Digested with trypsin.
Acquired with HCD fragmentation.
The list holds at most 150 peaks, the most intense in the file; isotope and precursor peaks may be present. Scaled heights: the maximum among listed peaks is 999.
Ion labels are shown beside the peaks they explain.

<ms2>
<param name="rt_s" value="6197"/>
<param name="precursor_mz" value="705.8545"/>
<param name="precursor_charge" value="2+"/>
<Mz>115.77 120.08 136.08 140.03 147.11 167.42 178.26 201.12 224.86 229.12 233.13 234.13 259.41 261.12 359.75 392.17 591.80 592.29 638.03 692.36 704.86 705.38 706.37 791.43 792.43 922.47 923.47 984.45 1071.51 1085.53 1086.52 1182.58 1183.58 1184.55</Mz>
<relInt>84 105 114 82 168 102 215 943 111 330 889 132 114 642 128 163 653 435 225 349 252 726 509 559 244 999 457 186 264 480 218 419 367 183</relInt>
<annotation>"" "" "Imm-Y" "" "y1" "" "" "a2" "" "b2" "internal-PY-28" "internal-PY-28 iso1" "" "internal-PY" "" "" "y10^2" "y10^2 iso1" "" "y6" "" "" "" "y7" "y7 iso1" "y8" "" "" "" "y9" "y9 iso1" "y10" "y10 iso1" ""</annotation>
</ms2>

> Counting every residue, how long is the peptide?
The peptide has 12 residues.

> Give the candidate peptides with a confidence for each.
DIPYMVSDVMLK - 99%

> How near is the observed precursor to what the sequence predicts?
By calculation the m/z is 705.8540, which means an error of +0.7 ppm.

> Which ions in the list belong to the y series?
y1, y6, y7, y8, y9 and y10.